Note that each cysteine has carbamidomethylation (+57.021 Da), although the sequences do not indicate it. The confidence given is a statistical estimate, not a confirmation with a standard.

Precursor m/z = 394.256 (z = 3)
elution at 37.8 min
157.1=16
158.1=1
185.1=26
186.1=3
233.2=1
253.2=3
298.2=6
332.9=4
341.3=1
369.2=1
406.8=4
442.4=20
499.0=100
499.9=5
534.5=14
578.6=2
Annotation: 406.8 y7^2 | 442.4 y8^2 +A | 499.0 y9^2 +L | 332.9 y9^3 | 534.5 y10^2 +A | 185.1 b2 +LA | 298.2 b3 +L | 369.2 b4 +A | 157.1 a2 or y1-H2O
Sequence: LALATALVRPR
How sure: 90%
Modifications: none
Chemical formula: C53H97N17O13
Explained intensity: 92%
Bond coverage: 4 of 10
From protein: ABC transporter ATP-binding protein (H641_05853, U1EXK7)
Organism: Cutibacterium granulosum
Neutral mass: 1179.746 Da
Stretches of unproven order: T5-R11

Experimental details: This one is from Cutibacterium granulosum DSM 20700. Proteins were proteolysed with trypsin. MS/MS on Orbitrap Fusion Lumos, fragmentation by CID. The fragment scans are low resolution (about ±0.5 m/z).